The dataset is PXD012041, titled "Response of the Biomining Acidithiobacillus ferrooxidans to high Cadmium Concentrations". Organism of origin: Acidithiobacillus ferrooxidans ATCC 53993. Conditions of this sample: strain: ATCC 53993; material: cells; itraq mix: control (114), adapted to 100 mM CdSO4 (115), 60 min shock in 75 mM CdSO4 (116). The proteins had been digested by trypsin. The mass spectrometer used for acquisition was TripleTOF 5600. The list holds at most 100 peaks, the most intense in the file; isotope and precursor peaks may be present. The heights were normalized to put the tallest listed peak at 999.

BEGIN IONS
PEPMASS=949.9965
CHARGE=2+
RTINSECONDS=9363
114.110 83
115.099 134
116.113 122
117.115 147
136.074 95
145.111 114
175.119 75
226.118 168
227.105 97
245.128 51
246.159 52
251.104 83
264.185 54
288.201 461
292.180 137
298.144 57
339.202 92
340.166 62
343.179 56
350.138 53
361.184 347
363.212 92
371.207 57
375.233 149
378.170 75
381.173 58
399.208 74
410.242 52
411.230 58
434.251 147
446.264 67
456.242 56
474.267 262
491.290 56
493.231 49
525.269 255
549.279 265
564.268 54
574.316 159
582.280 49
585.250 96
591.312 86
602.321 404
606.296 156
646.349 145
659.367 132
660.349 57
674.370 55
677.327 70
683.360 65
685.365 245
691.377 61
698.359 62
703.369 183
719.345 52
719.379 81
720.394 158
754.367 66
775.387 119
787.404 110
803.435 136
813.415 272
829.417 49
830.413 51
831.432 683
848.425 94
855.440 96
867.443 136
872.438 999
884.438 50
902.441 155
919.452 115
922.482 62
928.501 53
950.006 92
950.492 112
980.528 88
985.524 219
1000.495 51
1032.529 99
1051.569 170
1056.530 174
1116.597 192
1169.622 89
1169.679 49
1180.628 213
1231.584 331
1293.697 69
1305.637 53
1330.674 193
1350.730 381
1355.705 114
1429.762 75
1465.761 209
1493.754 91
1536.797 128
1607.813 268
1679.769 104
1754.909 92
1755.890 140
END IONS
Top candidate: (itraq4)-FAADGIEAIIYTDISR
Probability correct: 0.99
Runners-up: none in contention
Chemical formula: C83[13C]3H135N20[15N]O27
Matched intensity: 28%
Protein match: 1-(5-phosphoribosyl)-5-[(5-phosphoribosylamino)methylideneamino] imidazole-4-carboxamide isomerase (hisA, B5EQF1)
Protein positions: 156-171
Organism: Acidithiobacillus ferrooxidans
Observed mass: 1897.978 Da
Order not fixed by the main ion series: T12-D13, I14-S15
Peak labels:
175.12,y1
375.23,y3
591.31,y5
754.37,y6
867.44,y7
980.53,y8
1051.57,y9
1180.63,y10
1293.70,y11
1350.73,y12
1465.76,y13
1536.80,y14
1607.81,y15
292.18,b1
363.21,b2
434.25,b3
549.28,b4
606.30,b5
719.38,b6
848.43,b7
919.45,b8
1032.53,b9
245.13,y2-NH3
830.41,b7-H2O
264.19,a1
136.07,imm. Y
114.11,reporter
116.11,reporter
117.12,reporter